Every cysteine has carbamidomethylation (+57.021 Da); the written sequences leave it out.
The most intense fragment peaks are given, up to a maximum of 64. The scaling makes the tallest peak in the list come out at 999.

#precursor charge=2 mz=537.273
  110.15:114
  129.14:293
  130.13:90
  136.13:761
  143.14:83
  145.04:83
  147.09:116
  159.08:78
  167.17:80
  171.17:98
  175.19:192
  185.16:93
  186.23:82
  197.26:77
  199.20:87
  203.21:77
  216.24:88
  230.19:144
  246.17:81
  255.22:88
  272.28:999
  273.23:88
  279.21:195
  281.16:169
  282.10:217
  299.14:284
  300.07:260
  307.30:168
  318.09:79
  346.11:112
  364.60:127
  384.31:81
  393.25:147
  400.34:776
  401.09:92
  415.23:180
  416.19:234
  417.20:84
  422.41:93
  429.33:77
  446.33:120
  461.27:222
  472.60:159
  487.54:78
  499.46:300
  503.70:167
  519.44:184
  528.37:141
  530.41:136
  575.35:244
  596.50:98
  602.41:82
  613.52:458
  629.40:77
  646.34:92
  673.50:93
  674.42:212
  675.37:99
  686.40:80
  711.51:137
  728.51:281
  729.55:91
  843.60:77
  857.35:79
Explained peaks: y1 +R (175.19), y2 +P (272.28), y3 +K (400.34), y4 +V (499.46), y5 +N (613.52), y5²⁺ (307.30), y6 +D (728.51), y7²⁺ +Y (446.33), b3 +[-17.0265]-QAY (346.11), b4 +D (461.27), b5 +N (575.35), b6 +V (674.42), y2-NH3 (255.22), y6-NH3 (711.51), precursor-H2O²⁺ (528.37), imm(Y) (136.13), b6 M+1 (675.37), y6 M+1 (729.55)
Best hit: [-17.0265]-QAYDNVKPR (99%)
Mods: cyclisation to pyroglutamate on the N-terminus
Elemental formula: C47H72N14O15
Explained intensity: 49%
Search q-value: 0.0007
Protein match: Small ribosomal subunit protein uS7 (rpsG, Q9RXK6)
Neutral mass: 1072.531 Da

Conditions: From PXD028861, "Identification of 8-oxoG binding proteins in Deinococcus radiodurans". In terms of species, the sample is from Deinococcus radiodurans R1 = ATCC 13939 = DSM 20539. Recorded for this sample: strain: R1 (ATCC 13939); material: whole-cell lysate; genotype: wild type; treatment: 8-oxoG-modified RNA bait; medium: TGY; time: harvested at OD600 0.8; extract: RNA affinity pull-down eluate. The protease used was trypsin. Acquired with HCD fragmentation. Fragment masses are of low resolution, good to about 0.5 m/z.